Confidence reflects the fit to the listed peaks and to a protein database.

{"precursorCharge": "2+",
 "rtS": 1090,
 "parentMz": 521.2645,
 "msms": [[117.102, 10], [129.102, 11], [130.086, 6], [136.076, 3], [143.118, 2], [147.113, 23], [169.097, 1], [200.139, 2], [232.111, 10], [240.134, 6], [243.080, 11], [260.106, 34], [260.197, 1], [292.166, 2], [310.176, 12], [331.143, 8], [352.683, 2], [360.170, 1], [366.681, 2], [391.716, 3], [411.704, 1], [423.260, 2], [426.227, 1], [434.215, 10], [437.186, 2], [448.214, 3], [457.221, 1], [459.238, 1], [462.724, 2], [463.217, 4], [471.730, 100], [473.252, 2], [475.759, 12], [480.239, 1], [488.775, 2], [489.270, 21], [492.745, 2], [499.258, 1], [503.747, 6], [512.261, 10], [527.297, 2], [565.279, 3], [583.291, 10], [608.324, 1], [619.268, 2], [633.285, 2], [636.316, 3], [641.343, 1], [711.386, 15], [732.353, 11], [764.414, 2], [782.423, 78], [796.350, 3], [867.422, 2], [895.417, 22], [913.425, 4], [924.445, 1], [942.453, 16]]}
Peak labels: {"147.113": "y_1", "310.176": "y_2", "423.260": "y_3", "583.291": "y_4", "711.386": "y_5", "782.423": "y_6", "391.716": "y_6²⁺", "942.453": "y_7", "471.730": "y_7²⁺", "260.106": "b_2", "331.143": "b_3", "459.238": "b_4", "619.268": "b_5", "732.353": "b_6", "366.681": "b_6²⁺", "895.417": "b_7", "448.214": "b_7²⁺", "129.102": "y_1-H2O", "130.086": "y_1-NH3", "292.166": "y_2-H2O", "565.279": "y_4-H2O", "463.217": "y_7-NH3²⁺", "232.111": "a_2", "867.422": "a_7", "512.261": "precursor-H2O²⁺", "200.139": "int AK", "360.170": "int C[Carbamidomethyl]AK", "437.186": "int C[Carbamidomethyl]LY", "473.252": "int AKC[Carbamidomethyl]L", "136.076": "Y immonium"}
Putative IDs:
  VC[Carbamidomethyl]AKC[Carbamidomethyl]LYK, very strong, 99%
Bonds covered: 7 of 7
Order not fixed by the main ion series: none

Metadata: Recorded for this sample: run type: standard. Fragmented by HCD. These are synthetic peptides, not a digest.